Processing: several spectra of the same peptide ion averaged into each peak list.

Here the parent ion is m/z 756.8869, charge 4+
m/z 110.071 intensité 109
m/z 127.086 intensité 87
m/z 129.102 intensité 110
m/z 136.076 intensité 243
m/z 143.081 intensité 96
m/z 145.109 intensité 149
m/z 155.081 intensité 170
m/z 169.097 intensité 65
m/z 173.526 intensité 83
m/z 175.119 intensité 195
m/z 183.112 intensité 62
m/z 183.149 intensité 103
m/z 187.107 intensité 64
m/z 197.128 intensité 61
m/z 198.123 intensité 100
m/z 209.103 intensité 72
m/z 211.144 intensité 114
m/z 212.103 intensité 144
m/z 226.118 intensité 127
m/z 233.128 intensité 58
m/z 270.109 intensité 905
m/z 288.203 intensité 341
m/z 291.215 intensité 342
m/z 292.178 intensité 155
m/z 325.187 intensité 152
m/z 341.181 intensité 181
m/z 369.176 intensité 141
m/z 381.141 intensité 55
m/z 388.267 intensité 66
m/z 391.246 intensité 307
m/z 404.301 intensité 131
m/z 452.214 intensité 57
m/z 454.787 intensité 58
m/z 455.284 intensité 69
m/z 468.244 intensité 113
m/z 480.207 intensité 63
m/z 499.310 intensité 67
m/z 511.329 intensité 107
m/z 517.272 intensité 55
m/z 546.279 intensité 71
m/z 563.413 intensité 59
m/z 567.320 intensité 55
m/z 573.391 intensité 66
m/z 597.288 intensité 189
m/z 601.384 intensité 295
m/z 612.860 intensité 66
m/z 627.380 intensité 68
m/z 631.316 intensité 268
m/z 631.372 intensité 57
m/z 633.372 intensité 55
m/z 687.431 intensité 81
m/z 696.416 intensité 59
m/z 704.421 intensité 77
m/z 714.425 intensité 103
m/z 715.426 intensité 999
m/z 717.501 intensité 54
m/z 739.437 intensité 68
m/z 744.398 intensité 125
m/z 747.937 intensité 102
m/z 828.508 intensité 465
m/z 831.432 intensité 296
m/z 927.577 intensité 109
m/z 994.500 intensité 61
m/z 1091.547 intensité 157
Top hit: (+144.10)-FVPLNLVPGDVVEYSC(+57.02)PYSLNNDIR - secure
PTMs: an iTRAQ 4-plex tag on the N-terminus and carbamidomethylation on C16
Bonds covered: 14 of 24
Protein: Merozoite surface protein P38 (PFS38, Q8I423)
Residues: 37-61
What each peak is: 127.086 -> int PG-CO; 136.076 -> immonium Y; 145.109 -> intact tag; 155.081 -> int PG; 175.119 -> y1; 183.149 -> int PL-CO; 197.128 -> int VP; 211.144 -> int PL; 270.109 -> int PGD; 288.203 -> y2; 292.178 -> b1; 325.187 -> int PLN; 369.176 -> int VPGD; 391.246 -> b2; 468.244 -> int PGDVV; 517.272 -> y4; 546.279 -> y9(2+); 573.391 -> a4; 597.288 -> int PGDVVE; 601.384 -> b4; 631.316 -> y5; 687.431 -> a5; 715.426 -> b5; 744.398 -> y6; 828.508 -> b6; 831.432 -> y7; 927.577 -> b7; 994.500 -> y8; 1091.547 -> y9

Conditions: The analysed material came from Plasmodium falciparum. Fragmentation = HCD.